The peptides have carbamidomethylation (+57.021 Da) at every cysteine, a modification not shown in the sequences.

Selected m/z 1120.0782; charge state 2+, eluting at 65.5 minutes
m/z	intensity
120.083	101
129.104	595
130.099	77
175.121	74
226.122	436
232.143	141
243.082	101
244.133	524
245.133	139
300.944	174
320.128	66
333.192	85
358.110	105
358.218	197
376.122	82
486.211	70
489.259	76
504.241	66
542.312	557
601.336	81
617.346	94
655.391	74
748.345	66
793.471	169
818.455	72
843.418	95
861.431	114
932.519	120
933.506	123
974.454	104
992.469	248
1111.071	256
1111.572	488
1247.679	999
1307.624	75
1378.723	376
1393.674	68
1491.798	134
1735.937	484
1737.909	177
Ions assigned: y(1) 175.121, y(2) 232.143, y(3) 333.192, y(7) 793.471, y(11) 1247.679, y(12) 1378.723, y(13) 1491.798, y(15) 1735.937, y(16)^2 932.519, b(3) 376.122, b(6) 748.345, b(7) 861.431, b(8) 992.469, b(2)-18 243.082, b(3)-18 358.110, b(4)-18 486.211, b(7)-18 843.418, b(8)-18 974.454, p-18^2 1111.071, p-17^2 1111.572, internal-DK 244.133, internal-PF 245.133, internal-PFL 358.218, internal-PFLM 489.259, Imm-F 120.083
Ranked matches:
1) EMDKPFLMPIEDVFTITGR (almost certain)
PTMs: none
Precursor mass error: +15.8 ppm
Bond coverage: 9 of 18
Taxon: Carnobacterium maltaromaticum
Measured neutral mass: 2238.142 Da

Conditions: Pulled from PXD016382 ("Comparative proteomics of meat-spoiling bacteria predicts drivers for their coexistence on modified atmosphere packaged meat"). The enzyme used for digestion was trypsin. Peptides were fragmented with HCD and the spectra were recorded on Q Exactive HF-X.